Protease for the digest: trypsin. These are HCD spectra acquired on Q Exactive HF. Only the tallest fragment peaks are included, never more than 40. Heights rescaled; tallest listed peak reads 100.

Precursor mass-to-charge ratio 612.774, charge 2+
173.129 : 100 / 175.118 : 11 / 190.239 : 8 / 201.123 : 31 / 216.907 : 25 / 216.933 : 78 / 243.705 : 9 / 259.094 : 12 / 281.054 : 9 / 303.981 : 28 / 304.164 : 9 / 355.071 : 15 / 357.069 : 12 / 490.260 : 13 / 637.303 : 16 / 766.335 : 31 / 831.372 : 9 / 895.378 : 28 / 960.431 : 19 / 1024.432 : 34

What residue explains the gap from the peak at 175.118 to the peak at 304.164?
Observed difference: 129.046. Matching residue: glutamate (E). Residue mass: 129.043.

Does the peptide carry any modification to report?
Yep: oxidation on M6.

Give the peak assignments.
173.129 a2 | 1024.432 y8 | 201.123 b2 | 766.335 y6 | 895.378 y7 | 960.431 y8-CH4SO | 637.303 y5 | 490.260 y4 | 259.094 internal-EE | 175.118 y1 | 304.164 y2

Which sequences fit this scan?
SLEEEM[Oxidation]SVER
Confidence: very high

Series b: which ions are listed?
b2.

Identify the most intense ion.
Peak at m/z 173.129, assigned a2: the first 2 residues (SL), charge 1+, minus CO.

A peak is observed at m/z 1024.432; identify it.
The signal at m/z 1024.432 is annotated y8: the last 8 residues (EEEMSVER), charge 1+.

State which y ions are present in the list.
y1, y2, y4, y5, y6, y7 and y8.